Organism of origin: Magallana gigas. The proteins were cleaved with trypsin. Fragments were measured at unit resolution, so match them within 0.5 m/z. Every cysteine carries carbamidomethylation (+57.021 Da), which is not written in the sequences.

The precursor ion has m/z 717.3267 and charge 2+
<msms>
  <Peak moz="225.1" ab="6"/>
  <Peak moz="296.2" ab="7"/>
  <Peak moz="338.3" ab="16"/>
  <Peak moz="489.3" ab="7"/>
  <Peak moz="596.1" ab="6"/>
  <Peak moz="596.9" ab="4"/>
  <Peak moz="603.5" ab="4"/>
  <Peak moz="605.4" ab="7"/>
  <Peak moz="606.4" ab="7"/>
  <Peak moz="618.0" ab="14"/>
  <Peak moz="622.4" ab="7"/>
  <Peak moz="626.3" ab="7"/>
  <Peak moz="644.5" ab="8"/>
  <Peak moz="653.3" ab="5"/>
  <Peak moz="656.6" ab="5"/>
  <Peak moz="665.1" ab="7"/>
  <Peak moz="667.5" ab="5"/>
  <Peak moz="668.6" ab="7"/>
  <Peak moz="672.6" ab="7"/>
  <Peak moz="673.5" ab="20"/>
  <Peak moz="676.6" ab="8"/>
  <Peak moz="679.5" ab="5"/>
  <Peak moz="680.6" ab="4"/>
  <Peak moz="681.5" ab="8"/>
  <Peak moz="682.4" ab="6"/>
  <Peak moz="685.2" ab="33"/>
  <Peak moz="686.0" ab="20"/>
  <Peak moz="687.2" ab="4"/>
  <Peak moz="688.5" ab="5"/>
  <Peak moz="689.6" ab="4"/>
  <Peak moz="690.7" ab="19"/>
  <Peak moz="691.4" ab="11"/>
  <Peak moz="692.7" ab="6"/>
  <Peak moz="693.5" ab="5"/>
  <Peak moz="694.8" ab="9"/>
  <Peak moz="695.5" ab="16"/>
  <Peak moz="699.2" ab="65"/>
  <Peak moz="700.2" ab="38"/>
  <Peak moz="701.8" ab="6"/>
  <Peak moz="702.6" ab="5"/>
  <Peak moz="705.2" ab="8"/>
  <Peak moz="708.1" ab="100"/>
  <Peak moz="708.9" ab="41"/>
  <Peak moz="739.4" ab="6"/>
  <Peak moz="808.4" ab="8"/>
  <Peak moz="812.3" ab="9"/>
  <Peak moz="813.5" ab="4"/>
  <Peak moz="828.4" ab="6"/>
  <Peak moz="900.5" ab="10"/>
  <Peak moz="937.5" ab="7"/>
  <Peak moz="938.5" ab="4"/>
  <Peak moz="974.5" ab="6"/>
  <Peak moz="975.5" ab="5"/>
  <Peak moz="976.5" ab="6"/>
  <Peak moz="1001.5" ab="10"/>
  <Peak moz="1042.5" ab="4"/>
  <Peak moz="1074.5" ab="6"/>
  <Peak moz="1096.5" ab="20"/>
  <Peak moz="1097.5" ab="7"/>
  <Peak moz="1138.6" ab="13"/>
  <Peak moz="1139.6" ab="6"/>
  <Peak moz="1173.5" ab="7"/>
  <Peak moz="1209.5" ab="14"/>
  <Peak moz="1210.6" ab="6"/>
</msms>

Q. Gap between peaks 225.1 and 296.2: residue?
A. The observed gap, 71.1, agrees with the residue mass of alanine (A), 71.0.

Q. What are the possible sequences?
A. SHAHTYDTIM(ox)NK
Estimated probability: 99%

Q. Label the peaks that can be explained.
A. 225.1 b2 | 296.2 b3 | 622.4 y5 | 708.1 p-H2O^2+ | 812.3 b7 | 813.5 b7 13C | 900.5 y7 | 1001.5 y8 | 1138.6 y9 | 1139.6 y9 13C | 1173.5 b10 | 1209.5 y10 | 1210.6 y10 13C